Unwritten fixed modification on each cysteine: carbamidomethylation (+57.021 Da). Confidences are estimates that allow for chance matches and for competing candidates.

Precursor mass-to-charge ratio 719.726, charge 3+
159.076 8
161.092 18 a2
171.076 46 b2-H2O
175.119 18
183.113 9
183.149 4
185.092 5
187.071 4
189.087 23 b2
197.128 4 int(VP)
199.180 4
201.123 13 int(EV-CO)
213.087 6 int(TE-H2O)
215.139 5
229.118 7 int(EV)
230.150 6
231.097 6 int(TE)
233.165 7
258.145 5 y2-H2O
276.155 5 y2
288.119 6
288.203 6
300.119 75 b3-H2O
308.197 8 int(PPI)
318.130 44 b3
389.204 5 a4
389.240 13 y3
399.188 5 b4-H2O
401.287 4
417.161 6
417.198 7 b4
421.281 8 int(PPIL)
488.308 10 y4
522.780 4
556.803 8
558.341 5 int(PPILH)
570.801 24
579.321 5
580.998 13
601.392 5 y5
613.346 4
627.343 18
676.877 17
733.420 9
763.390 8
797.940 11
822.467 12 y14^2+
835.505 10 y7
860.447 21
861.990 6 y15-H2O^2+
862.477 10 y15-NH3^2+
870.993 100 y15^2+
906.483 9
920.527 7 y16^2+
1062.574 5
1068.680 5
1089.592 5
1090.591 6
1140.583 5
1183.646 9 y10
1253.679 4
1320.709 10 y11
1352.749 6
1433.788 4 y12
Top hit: STEVPPILHSNFPHLVLEK
Match probability: 0.99
Could also be: none found
Modifications: none; Matched intensity: 63%; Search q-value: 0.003; Taxon: Homo sapiens; Observed mass: 2156.156 Da

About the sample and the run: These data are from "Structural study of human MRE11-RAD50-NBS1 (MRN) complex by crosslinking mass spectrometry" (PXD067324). The biological source of the sample is Homo sapiens. Digestion protease: trypsin. Mass spectrometer used: Orbitrap Exploris 480. Note that fragments of known charge are reported as if singly charged.